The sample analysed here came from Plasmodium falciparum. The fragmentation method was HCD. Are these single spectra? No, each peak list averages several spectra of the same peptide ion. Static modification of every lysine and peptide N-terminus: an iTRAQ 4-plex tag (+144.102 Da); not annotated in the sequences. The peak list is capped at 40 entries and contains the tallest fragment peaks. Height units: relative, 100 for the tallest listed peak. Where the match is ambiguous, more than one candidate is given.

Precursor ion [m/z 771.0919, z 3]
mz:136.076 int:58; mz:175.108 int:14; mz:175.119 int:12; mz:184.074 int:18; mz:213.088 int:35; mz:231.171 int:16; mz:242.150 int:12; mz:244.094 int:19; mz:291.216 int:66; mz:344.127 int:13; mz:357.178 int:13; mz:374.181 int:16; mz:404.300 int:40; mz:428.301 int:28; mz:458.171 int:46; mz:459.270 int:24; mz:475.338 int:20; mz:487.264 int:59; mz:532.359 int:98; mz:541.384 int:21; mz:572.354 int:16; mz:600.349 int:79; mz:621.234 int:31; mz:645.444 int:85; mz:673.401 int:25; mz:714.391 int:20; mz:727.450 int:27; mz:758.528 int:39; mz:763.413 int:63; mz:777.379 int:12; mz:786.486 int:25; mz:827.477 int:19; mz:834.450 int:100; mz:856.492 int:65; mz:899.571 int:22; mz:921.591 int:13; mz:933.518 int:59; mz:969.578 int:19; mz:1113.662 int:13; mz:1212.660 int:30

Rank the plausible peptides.
DNILYAVPDMNYILGALK (99%)

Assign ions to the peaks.
136.08 is Imm-Y; 213.09 is internal-PD; 242.15 is internal-LGA; 291.22 is y1; 344.13 is internal-PDM; 374.18 is b2; 404.30 is y2; 458.17 is internal-PDMN; 459.27 is a3; 475.34 is y3; 487.26 is b3; 532.36 is y4; 572.35 is a4; 600.35 is b4; 621.23 is internal-PDMNY; 645.44 is y5; 758.53 is y6; 763.41 is b5; 834.45 is b6; 921.59 is y7; 933.52 is b7

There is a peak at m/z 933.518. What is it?
m/z 933.518 is due to b7, that is, the first 7 residues (DNILYAV), charge 1+.

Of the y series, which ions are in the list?
y1, y2, y3, y4, y5, y6 and y7.

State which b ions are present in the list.
b2, b3, b4, b5, b6 and b7.